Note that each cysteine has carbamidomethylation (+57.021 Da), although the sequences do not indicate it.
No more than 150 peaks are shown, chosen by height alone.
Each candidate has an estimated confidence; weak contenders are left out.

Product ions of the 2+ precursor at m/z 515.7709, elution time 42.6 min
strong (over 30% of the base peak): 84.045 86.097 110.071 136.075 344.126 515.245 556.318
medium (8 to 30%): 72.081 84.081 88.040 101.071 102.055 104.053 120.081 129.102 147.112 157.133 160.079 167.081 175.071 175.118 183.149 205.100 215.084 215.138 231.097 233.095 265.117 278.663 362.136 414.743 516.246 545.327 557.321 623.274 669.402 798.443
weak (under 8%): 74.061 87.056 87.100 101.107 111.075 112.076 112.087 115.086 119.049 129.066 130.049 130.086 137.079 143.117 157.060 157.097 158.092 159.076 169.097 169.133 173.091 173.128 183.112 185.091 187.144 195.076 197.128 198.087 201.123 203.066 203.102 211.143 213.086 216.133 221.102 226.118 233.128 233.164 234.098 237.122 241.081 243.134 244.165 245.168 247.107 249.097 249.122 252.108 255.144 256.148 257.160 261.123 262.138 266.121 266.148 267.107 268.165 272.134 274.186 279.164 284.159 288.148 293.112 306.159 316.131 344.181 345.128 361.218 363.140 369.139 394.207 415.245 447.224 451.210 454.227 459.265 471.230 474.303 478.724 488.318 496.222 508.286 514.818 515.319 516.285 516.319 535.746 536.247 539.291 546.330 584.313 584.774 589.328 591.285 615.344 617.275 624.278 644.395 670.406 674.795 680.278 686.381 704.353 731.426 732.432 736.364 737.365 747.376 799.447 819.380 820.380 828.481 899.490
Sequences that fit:
#1 MTEIPAVNR (prob. 99%)
Elemental formula: C43H75N13O14S
Matched intensity: 49%
Bonds covered: 6 of 8
Species: Sparus aurata
Measured neutral mass: 1029.527 Da
Residues the ladder does not order: A6-N8
Peak identities: y1 = 175.118 | y4 = 459.265 | y5 = 556.318 | y5(2+) = 278.663 | y6 = 669.402 | y7 = 798.443 | y8 = 899.490 | b2 = 233.095 | b3 = 362.136 | y1-NH3 = 158.092 | y2-NH3 = 272.134 | y5-NH3 = 539.291 | b2-H2O = 215.084 | b3-H2O = 344.126 | a2 = 205.100 | PA internal = 169.097 | IP-CO internal = 183.149 | TE-CO internal = 203.102 | IP internal = 211.143 | TE-H2O internal = 213.086 | EI-CO internal = 215.138 | TE internal = 231.097 | EI internal = 243.134 | PAV internal = 268.165 | TEI internal = 344.181 | immonium V = 72.081 | immonium T = 74.061 | immonium E-H2O = 84.045 | immonium L/I = 86.097 | immonium N = 87.056 | immonium E = 102.055 | immonium M = 104.053 | immonium R-NH3 = 112.087 | immonium L/I 13C = 87.100 | b2 13C = 234.098 | y5(2+) 13C = 279.164 | b3-H2O 13C = 345.128 | b3 13C = 363.140 | y5 13C = 557.321 | y6 13C = 670.406 | y7 13C = 799.447

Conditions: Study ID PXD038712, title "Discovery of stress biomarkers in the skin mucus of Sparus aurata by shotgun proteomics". The sample was obtained from Sparus aurata. Experimental condition: material: skin mucus; treatment: hypoxia. Digestion: trypsin. Mass spectrometer used: Q Exactive.